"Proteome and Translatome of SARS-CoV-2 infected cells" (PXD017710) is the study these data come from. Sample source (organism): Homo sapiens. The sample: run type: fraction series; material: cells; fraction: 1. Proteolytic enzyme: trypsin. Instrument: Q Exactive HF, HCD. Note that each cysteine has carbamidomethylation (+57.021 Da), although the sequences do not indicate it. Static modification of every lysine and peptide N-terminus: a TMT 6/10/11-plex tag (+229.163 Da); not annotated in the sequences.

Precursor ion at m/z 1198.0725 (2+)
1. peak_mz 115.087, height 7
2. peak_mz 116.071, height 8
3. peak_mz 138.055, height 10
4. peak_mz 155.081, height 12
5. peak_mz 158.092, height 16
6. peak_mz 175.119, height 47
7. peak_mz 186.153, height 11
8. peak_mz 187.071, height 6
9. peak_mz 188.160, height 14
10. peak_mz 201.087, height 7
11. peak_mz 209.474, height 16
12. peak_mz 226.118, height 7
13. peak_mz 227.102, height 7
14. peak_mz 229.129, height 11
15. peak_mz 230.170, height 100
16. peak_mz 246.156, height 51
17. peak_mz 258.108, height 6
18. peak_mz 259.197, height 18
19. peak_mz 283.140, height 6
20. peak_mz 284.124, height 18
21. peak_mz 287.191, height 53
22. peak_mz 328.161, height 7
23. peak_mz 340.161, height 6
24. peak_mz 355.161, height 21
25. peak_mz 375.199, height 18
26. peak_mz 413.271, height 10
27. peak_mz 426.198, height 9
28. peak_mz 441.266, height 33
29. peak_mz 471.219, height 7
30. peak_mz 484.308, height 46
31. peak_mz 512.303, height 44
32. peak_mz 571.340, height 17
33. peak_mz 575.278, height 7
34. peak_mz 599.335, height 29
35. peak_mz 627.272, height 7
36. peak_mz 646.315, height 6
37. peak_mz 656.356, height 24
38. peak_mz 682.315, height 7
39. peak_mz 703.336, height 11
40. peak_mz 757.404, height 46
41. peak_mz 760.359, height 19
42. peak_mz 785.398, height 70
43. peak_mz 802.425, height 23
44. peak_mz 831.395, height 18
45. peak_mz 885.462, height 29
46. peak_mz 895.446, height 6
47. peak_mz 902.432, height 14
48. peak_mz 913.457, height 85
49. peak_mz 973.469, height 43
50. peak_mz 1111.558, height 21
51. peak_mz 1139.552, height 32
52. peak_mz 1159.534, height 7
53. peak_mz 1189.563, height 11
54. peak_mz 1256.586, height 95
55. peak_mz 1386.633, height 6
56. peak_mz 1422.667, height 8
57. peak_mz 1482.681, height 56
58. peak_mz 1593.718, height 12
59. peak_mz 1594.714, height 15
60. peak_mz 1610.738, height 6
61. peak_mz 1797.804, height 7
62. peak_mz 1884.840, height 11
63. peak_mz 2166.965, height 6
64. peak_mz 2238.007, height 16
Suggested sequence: GPGASGEQPEPGEAAAGGAAEEAR
Confidence in the match: very high, 99%
Formula: C95[13C]4H156N29[15N]O39; Mass error: +2.3 ppm; Cleavages seen: 19 of 23; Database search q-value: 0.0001; Protein: Golgi resident protein GCP60 (ACBD3, Q9H3P7); Species: Homo sapiens; Observed mass: 2394.130 Da
Fragment assignments:
1. peak_mz 115.087, height 7, assignment ?
2. peak_mz 116.071, height 8, assignment ?
3. peak_mz 138.055, height 10, assignment ?
4. peak_mz 155.081, height 12, assignment int. PG
5. peak_mz 158.092, height 16, assignment y1-NH3
6. peak_mz 175.119, height 47, assignment y1
7. peak_mz 186.153, height 11, assignment ?
8. peak_mz 187.071, height 6, assignment int. GE
9. peak_mz 188.160, height 14, assignment ?
10. peak_mz 201.087, height 7, assignment int. EA
11. peak_mz 209.474, height 16, assignment ?
12. peak_mz 226.118, height 7, assignment int. QP
13. peak_mz 227.102, height 7, assignment int. PE
14. peak_mz 229.129, height 11, assignment y2-NH3
15. peak_mz 230.170, height 100, assignment cleaved tag
16. peak_mz 246.156, height 51, assignment y2
17. peak_mz 258.108, height 6, assignment int. EQ
18. peak_mz 259.197, height 18, assignment a1
19. peak_mz 283.140, height 6, assignment ?
20. peak_mz 284.124, height 18, assignment int. EPG
21. peak_mz 287.191, height 53, assignment b1
22. peak_mz 328.161, height 7, assignment ?
23. peak_mz 340.161, height 6, assignment ?
24. peak_mz 355.161, height 21, assignment int. EQP
25. peak_mz 375.199, height 18, assignment y3
26. peak_mz 413.271, height 10, assignment a3
27. peak_mz 426.198, height 9, assignment int. PGEAA
28. peak_mz 441.266, height 33, assignment b3
29. peak_mz 471.219, height 7, assignment ?
30. peak_mz 484.308, height 46, assignment a4
31. peak_mz 512.303, height 44, assignment b4
32. peak_mz 571.340, height 17, assignment a5
33. peak_mz 575.278, height 7, assignment y5
34. peak_mz 599.335, height 29, assignment b5
35. peak_mz 627.272, height 7, assignment ?
36. peak_mz 646.315, height 6, assignment y6
37. peak_mz 656.356, height 24, assignment b6
38. peak_mz 682.315, height 7, assignment ?
39. peak_mz 703.336, height 11, assignment y7
40. peak_mz 757.404, height 46, assignment a7
41. peak_mz 760.359, height 19, assignment y8
42. peak_mz 785.398, height 70, assignment b7
43. peak_mz 802.425, height 23, assignment ?
44. peak_mz 831.395, height 18, assignment y9
45. peak_mz 885.462, height 29, assignment a8
46. peak_mz 895.446, height 6, assignment b8-H2O
47. peak_mz 902.432, height 14, assignment y10
48. peak_mz 913.457, height 85, assignment b8
49. peak_mz 973.469, height 43, assignment y11
50. peak_mz 1111.558, height 21, assignment a10
51. peak_mz 1139.552, height 32, assignment b10
52. peak_mz 1159.534, height 7, assignment y13
53. peak_mz 1189.563, height 11, assignment parent-NH3²⁺
54. peak_mz 1256.586, height 95, assignment y14
55. peak_mz 1386.633, height 6, assignment ?
56. peak_mz 1422.667, height 8, assignment b13
57. peak_mz 1482.681, height 56, assignment y16
58. peak_mz 1593.718, height 12, assignment y17-NH3
59. peak_mz 1594.714, height 15, assignment y17-NH3 M+1
60. peak_mz 1610.738, height 6, assignment y17
61. peak_mz 1797.804, height 7, assignment ?
62. peak_mz 1884.840, height 11, assignment ?
63. peak_mz 2166.965, height 6, assignment ?
64. peak_mz 2238.007, height 16, assignment ?